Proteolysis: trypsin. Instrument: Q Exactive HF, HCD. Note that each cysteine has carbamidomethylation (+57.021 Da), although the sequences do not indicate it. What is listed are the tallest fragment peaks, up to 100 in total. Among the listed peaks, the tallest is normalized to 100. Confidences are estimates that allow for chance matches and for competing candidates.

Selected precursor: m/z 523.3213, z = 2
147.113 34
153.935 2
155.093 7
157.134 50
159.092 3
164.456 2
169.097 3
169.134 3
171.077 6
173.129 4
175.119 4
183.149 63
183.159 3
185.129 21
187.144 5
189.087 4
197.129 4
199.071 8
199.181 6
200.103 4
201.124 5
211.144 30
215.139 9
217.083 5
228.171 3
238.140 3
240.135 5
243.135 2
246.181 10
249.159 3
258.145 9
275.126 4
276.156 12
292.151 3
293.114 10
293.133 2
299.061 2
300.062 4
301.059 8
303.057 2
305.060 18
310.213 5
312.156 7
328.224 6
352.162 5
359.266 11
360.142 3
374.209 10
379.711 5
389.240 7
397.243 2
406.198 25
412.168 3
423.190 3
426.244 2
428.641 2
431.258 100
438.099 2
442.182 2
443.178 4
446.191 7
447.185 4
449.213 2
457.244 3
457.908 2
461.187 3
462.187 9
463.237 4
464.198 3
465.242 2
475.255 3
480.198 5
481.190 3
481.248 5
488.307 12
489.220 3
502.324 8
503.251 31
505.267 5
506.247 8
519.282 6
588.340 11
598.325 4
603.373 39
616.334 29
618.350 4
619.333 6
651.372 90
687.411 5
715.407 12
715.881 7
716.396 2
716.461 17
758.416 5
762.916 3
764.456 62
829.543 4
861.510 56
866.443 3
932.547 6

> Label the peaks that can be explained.
147.11 y1
157.13 a2
169.10 int(AP)
183.15 int(PL-28)
185.13 b2
211.14 int(PL)
215.14 int(EL-28)
228.17 y2-18
243.14 int(EL)
246.18 y2
293.11 int(YE)
359.27 y3
374.21 int(PLY)
406.20 int(LYE)
431.26 y7^2+
488.31 y4
503.25 int(PLYE)
505.27 int(YELV)
519.28 int(LYEL)
616.33 int(PLYEL)
651.37 y5
715.41 int(PLYELV)
764.46 y6
861.51 y7
932.55 y8

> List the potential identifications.
LAPLYELVK
Match confidence: very high, 99%

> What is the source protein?
Complement component C7 (C7, D3YXF5), residues 421 to 429.